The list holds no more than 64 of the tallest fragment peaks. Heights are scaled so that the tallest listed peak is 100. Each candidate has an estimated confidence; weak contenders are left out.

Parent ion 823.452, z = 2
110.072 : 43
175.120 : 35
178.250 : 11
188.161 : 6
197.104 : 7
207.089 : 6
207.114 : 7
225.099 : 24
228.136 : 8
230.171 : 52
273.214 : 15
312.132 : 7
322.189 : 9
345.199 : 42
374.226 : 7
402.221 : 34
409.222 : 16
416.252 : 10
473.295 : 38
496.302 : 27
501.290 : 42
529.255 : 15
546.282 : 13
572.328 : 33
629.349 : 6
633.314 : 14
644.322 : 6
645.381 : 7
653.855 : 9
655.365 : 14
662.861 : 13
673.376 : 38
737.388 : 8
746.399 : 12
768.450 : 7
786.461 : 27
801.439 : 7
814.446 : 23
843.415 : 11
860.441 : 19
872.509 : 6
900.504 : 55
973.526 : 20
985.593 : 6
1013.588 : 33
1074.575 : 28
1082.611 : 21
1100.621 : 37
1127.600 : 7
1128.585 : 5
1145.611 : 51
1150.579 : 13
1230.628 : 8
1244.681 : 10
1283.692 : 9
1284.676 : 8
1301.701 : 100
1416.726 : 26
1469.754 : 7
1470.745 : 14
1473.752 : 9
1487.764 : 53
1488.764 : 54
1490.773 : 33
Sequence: [TMT6plex]-DGVATLNLSHSFR [firm]
Mods: a TMT 6/10/11-plex tag on the N-terminus; Molecular formula: C69[13C]4H117N20[15N]O22; Calculated mass: 1644.8787 Da; Matched intensity: 76%; Protein: Spore germination protein-like protein (Dhaf_4218, B8FTY3); Species: Desulfitobacterium hafniense; Neutral mass: 1644.889 Da; Residues whose order the peaks leave open: none
Annotation:
| m/z | ion |
|---|---|
| 1301.701 | y12 |
| 900.504 | b7 |
| 230.171 | tag ion |
| 1145.611 | y10 |
| 110.072 | imm(H) |
| 345.199 | b1 |
| 501.290 | b3 |
| 473.295 | a3 |
| 673.376 | b5 |
| 1100.621 | b9 |
| 175.120 | y1 |
| 402.221 | b2 |
| 572.328 | b4 |
| 1013.588 | b8 |
| 1074.575 | y9 |
| 786.461 | b6 |
| 225.099 | int(SH) |
| 814.446 | precursor-H2O++ |
| 1082.611 | b9-H2O |
| 973.526 | y8 |
| 860.441 | y7 |
| 409.222 | y3 |
| 529.255 | y4-NH3 |
| 655.365 | b5-H2O |
| 633.314 | y5 |
| 546.282 | y4 |
| 662.861 | b11++ |
| 746.399 | y6 |
| 843.415 | y7-NH3 |
| 1244.681 | y11 |
| 653.855 | b11-H2O++ |
| 1283.692 | y12-H2O |
| 322.189 | y2 |
| 228.136 | int(LN) |
| 1284.676 | y12-NH3 |
| 374.226 | a2 |
| 768.450 | b6-H2O |
| 645.381 | a5 |
| 312.132 | int(SHS) |
| 197.104 | int(SH-CO) |
| 1127.600 | y10-H2O |
| 872.509 | a7 |
| 985.593 | a8 |
| 207.089 | int(SH-H2O) |
| 1128.585 | y10-NH3 |

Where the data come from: The biological material was derived from Desulfitobacterium hafniense DCB-2. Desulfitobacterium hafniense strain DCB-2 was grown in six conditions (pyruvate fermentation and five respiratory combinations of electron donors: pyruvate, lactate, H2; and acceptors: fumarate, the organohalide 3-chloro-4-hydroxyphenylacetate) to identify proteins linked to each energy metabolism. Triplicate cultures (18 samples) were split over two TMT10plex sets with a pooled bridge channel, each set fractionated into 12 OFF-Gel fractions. The sample: strain: DCB-2; material: cells; extract: OFF-Gel peptide fraction; fraction: 10. Protein cleavage by trypsin. Fragmentation by HCD; spectra measured on Orbitrap Fusion Lumos.